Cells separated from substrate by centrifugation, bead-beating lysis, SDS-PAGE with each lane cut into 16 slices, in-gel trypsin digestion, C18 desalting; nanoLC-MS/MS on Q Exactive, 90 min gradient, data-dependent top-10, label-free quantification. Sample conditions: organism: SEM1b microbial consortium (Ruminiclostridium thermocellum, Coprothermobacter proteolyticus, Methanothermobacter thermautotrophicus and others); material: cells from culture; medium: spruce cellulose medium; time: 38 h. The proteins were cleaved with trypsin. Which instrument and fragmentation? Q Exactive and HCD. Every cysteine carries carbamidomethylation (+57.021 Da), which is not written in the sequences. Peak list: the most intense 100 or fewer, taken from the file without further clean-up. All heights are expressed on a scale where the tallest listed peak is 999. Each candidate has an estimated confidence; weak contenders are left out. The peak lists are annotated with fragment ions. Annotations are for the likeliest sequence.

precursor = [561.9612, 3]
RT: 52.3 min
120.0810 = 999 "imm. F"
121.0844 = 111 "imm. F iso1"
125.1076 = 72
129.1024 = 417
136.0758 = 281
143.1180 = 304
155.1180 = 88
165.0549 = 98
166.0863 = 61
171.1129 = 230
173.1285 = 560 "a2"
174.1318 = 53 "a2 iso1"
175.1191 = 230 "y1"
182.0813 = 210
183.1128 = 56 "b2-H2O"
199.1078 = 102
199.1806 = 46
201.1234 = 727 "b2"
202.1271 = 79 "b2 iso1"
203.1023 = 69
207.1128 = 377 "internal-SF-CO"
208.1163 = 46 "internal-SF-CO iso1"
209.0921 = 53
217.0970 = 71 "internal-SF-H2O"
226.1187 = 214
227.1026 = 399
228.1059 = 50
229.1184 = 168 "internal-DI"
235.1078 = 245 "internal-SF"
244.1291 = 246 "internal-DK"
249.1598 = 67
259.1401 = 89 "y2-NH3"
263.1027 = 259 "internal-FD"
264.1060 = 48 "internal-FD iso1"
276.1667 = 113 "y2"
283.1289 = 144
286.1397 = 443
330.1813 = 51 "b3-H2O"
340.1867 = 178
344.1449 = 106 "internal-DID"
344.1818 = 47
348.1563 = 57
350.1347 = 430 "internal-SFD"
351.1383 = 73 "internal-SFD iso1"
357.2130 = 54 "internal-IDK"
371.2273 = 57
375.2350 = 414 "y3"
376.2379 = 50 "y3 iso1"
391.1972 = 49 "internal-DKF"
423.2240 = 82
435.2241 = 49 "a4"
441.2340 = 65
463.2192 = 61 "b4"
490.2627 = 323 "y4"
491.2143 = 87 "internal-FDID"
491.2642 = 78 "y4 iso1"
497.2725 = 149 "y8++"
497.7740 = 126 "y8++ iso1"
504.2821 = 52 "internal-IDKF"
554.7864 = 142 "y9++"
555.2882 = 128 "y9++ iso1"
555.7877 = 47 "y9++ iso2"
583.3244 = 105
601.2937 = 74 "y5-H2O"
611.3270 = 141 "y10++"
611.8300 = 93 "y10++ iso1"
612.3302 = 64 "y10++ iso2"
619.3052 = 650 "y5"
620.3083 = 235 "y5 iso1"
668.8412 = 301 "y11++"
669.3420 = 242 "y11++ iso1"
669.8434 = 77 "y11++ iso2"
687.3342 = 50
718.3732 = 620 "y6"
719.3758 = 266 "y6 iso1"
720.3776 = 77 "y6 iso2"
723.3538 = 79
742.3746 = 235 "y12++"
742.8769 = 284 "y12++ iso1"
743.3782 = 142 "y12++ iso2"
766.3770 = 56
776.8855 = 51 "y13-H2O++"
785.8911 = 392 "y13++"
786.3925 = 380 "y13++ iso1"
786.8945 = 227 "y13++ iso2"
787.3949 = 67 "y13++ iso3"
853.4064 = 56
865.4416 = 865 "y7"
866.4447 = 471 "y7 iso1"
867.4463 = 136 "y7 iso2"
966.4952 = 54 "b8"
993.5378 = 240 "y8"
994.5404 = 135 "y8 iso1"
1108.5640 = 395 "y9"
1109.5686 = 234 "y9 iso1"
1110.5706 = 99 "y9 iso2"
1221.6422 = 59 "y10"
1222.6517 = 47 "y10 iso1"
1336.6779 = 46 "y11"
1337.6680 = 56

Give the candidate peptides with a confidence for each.
LSFDIDKFVEDVTR - confident